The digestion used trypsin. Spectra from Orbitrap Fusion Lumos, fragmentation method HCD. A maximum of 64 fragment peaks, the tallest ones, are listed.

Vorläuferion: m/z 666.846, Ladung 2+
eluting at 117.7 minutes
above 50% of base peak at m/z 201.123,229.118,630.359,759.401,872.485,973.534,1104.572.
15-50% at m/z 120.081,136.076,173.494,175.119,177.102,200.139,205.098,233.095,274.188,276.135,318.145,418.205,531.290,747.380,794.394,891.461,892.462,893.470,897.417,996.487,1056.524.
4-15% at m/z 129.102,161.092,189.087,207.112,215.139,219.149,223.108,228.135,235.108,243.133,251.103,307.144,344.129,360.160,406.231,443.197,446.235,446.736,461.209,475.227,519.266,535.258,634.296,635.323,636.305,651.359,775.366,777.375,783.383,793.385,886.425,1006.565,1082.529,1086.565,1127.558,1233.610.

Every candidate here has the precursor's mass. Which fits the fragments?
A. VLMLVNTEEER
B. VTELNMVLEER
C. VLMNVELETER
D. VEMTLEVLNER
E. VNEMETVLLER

D.

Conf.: secure
Marked peaks: y1 +R (175.12), y3 +NE (418.21), y4 +L (531.29), y5 +V (630.36), y6 +E (759.40), y7 +L (872.49), y8 +T (973.53), y9 +M (1104.57), y10 +E (1233.61), b2 +VE (229.12), b3 +M (360.16), b4 +T (461.21), y9-H2O (1086.57), b4-H2O (443.20), a2 (201.12), internal-LN-CO (200.14), internal-TL (215.14), internal-LN (228.14), internal-MT (233.10), internal-LE (243.13), internal-EMTL (475.23)
Probable co-eluting peptide: TSFVNFTDIC(+57.02)K (2+), giving b2 (189.09), y2 (307.14), y4 (535.26), y5 (636.31), y7 (897.42), y8 (996.49)